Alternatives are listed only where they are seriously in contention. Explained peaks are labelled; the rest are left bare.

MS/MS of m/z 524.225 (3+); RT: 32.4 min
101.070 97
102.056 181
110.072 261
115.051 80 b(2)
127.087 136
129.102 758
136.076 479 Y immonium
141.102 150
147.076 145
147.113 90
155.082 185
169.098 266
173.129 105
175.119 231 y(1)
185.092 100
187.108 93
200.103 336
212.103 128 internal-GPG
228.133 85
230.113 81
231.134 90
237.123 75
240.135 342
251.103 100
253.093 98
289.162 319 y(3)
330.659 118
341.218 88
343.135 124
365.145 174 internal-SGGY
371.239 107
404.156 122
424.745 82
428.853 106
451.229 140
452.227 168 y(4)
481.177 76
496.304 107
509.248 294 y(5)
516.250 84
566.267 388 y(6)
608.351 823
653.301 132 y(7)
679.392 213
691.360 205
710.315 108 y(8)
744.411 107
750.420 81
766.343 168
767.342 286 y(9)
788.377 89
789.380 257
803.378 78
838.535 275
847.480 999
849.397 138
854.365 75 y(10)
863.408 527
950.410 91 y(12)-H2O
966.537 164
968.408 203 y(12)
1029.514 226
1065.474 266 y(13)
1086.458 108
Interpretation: GGGNYGPGGSGGSGGYGGR
Confidence: 0.99
Calculated mass: 1569.6556 Da
Explained intensity: 27%
Bond coverage: 12 of 18
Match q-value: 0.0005
Protein: Heterogeneous nuclear ribonucleoproteins A2/B1 (Hnrnpa2b1, O88569)
Residues: 332-350
Protein's organism: Mus musculus
Precursor neutral mass: 1569.653 Da

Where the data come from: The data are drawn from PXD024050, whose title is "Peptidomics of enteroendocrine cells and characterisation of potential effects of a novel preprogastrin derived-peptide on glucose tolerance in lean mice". Biological source: Mus musculus. There was no protease digestion in this experiment. Recorded on Q Exactive.